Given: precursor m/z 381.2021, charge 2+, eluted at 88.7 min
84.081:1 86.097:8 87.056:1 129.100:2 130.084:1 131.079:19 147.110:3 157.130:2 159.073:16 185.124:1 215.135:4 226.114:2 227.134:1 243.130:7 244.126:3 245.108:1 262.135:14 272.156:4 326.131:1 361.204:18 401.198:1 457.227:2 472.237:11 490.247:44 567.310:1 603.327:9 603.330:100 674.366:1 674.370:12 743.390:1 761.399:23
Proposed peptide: SALEVDK
Chance of being right: 0.50
Also possible: SAIEVDK - 0.50
Measured neutral mass: 760.390 Da
Marked peaks for the leading candidate: 84.08: Imm-K-NH3 | 86.10: Imm-L/I | 129.10: y1-H2O | 130.08: y1-NH3 | 131.08: a2 | 147.11: y1 | 159.07: b2 | 185.12: internal-AL | 215.14: internal-LE-CO | 243.13: internal-LE | 244.13: y2-H2O | 245.11: y2-NH3 | 262.14: y2 | 272.16: b3 | 361.20: y3 | 401.20: b4 | 457.23: internal-LEVD | 472.24: y4-H2O | 490.25: y4 | 603.33: y5 | 674.37: y6 | 761.40: precursor

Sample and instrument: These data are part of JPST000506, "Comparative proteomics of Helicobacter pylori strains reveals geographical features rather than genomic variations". Sample conditions: organism: Helicobacter pylori. Proteins were subjected to digestion with trypsin.